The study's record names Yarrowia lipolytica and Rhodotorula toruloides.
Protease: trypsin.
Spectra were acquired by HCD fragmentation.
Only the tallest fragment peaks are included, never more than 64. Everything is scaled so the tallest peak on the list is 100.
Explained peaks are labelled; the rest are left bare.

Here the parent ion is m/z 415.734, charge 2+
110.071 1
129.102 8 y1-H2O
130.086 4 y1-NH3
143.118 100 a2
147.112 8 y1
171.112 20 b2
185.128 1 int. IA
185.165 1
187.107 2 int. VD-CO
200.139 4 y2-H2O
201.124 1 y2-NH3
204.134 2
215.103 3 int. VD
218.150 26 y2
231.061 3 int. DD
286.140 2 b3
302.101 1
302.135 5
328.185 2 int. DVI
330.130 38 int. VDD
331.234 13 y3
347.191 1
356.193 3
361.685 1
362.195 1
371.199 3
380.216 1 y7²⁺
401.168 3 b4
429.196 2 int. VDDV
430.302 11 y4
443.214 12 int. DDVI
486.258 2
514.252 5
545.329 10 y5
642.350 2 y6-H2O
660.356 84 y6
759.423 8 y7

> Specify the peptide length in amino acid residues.
8 residues in total.

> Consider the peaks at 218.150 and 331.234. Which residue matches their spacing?
Peak-to-peak difference 113.084; matches leucine or isoleucine (L/I), residue mass 113.084.

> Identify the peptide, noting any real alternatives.
AVDDVIAK - high, 99%